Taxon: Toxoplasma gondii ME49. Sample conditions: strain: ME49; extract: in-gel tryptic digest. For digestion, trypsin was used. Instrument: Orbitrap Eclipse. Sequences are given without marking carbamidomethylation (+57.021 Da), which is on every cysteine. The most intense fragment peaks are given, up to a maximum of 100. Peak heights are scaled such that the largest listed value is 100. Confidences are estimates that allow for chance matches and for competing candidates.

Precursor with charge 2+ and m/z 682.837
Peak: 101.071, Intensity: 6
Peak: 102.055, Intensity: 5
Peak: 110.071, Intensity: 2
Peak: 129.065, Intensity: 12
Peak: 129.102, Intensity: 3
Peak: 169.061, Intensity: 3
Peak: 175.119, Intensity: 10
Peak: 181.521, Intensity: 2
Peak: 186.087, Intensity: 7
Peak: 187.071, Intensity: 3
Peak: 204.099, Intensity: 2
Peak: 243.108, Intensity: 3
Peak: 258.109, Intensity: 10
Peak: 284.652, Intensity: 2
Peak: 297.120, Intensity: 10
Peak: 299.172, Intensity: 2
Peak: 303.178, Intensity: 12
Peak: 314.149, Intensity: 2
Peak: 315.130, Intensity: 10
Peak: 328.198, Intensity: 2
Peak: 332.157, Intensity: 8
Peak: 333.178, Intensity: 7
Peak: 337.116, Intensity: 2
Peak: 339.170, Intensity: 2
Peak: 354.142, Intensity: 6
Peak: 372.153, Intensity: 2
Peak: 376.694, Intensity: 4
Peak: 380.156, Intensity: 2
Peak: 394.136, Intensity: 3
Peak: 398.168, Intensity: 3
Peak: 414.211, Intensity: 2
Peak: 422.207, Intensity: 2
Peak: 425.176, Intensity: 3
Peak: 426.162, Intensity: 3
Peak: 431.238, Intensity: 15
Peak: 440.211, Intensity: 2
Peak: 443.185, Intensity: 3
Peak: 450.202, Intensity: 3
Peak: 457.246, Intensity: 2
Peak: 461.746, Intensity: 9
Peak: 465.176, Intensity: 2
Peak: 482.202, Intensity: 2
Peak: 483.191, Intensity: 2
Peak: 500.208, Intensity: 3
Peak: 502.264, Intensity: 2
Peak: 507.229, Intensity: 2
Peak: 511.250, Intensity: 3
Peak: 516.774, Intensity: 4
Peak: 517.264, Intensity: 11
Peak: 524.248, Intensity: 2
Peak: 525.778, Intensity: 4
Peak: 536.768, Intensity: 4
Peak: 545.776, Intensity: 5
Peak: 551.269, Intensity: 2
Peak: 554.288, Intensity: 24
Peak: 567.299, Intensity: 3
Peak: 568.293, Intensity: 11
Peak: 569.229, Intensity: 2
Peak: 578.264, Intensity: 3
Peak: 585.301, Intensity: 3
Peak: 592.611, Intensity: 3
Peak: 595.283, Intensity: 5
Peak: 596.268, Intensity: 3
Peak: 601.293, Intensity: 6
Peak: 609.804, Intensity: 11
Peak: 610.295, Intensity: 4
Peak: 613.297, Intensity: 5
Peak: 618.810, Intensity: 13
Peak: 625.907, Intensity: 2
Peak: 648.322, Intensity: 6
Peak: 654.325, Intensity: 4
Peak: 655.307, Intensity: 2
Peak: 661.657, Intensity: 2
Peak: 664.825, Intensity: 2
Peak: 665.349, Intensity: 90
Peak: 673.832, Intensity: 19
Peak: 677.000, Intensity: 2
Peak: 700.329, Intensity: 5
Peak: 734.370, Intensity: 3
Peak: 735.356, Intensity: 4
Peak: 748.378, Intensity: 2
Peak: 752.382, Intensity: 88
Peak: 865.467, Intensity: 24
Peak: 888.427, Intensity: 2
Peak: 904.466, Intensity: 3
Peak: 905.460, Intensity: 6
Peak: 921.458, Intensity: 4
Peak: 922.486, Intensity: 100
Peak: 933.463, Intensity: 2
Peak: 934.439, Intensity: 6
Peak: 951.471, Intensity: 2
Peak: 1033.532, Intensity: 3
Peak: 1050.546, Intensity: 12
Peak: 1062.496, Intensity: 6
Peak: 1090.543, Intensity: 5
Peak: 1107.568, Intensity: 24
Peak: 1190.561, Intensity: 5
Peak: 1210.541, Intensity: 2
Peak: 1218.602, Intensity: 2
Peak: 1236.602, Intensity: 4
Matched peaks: 175.119 -> y1 +R | 303.178 -> y2 +Q | 431.238 -> y3 +Q | 568.293 -> y4 +H | 665.349 -> y5 +P | 752.382 -> y6 +S | 376.694 -> y6++ | 865.467 -> y7 +L | 922.486 -> y8 +G | 461.746 -> y8++ | 1050.546 -> y9 +Q | 525.778 -> y9++ | 1107.568 -> y10 +G | 554.288 -> y10++ | 1236.602 -> y11 +E | 618.810 -> y11++ | 654.325 -> y12++ +A | 129.065 -> b2 +GA | 258.109 -> b3 +E | 315.130 -> b4 +G | 443.185 -> b5 +Q | 500.208 -> b6 +G | 613.297 -> b7 +L | 700.329 -> b8 +S | 934.439 -> b10 +PH | 1062.496 -> b11 +Q | 1190.561 -> b12 +Q | 414.211 -> y3-NH3 | 551.269 -> y4-NH3 | 648.322 -> y5-NH3 | 734.370 -> y6-H2O | 735.356 -> y6-NH3 | 904.466 -> y8-H2O | 905.460 -> y8-NH3 | 516.774 -> y9-H2O++ | 517.264 -> y9-NH3++ | 1090.543 -> y10-NH3 | 545.776 -> y10-NH3++ | 1218.602 -> y11-H2O | 609.804 -> y11-H2O++ | 610.295 -> y11-NH3++ | 297.120 -> b4-H2O | 425.176 -> b5-H2O | 426.162 -> b5-NH3 | 482.202 -> b6-H2O | 595.283 -> b7-H2O | 596.268 -> b7-NH3 | 101.071 -> a2 | 585.301 -> a7 | 673.832 -> parent-H2O++ | 169.061 -> int EG-H2O | 186.087 -> int GQ | 187.071 -> int EG | 243.108 -> int GQG | 299.172 -> int QGL | 372.153 -> int EGQG | 102.055 -> imm. E | 110.071 -> imm. H
Top candidate: GAEGQGLSPHQQR
Probability: 99%
Elemental formula: C55H89N21O20; Calculated mass: 1363.6593 Da; Share of listed intensity explained: 85%; Backbone bonds with an ion: 12 of 12; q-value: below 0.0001; From protein: Uncharacterized protein (TGME49_230940, S8F2W9); Position in protein: 51-63; Residues whose order the peaks leave open: none